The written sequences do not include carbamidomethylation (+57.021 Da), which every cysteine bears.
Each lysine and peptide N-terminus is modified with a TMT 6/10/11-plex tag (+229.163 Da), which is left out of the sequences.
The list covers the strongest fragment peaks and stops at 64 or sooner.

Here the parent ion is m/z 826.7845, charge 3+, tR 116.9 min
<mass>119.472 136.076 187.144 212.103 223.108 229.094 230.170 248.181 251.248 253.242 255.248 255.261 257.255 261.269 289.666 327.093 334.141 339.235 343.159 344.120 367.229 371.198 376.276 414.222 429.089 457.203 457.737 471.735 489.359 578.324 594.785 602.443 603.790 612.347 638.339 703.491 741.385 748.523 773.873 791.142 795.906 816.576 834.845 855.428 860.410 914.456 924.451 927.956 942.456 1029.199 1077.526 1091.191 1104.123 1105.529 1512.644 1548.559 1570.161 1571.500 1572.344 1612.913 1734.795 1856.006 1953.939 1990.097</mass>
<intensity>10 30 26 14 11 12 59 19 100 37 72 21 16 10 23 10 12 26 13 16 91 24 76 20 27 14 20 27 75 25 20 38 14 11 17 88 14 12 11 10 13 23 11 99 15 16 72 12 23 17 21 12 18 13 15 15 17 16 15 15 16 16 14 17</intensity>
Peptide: HPNYNSYTINNDITLIK
Probability correct: 0.99
PTMs: only the fixed ones | Elemental formula: C106[13C]8H178N26[15N]2O33 | Share of listed intensity explained: 56% | Backbone bonds with an ion: 12 of 16
Fragment matches:
136.08 → immonium Y
212.10 → internal-PN
229.09 → internal-NN
230.17 → intact tag
289.67 → b3^2
339.24 → a1
343.16 → internal-NDI
344.12 → internal-NND
367.23 → b1
371.20 → b4^2
376.28 → y1
457.20 → internal-INND
471.74 → b6^2
489.36 → y2
578.32 → b3
594.79 → b8-18^2
602.44 → y3
603.79 → b8^2
703.49 → y4
741.39 → b4
816.58 → y5
855.43 → b5
924.45 → b6-18
942.46 → b6
1077.53 → a7
1105.53 → b7

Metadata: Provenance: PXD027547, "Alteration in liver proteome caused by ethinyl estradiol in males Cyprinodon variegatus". Species sampled: Cyprinodon variegatus. Recorded for this sample: run type: fraction series; material: liver; sex: male; TMT mix: 5 ethinyl estradiol 100 ng/L pools and 5 solvent control (DMSO) pools; time: 7 days exposure. Cleavage enzyme: trypsin. Which instrument? LTQ Orbitrap Elite.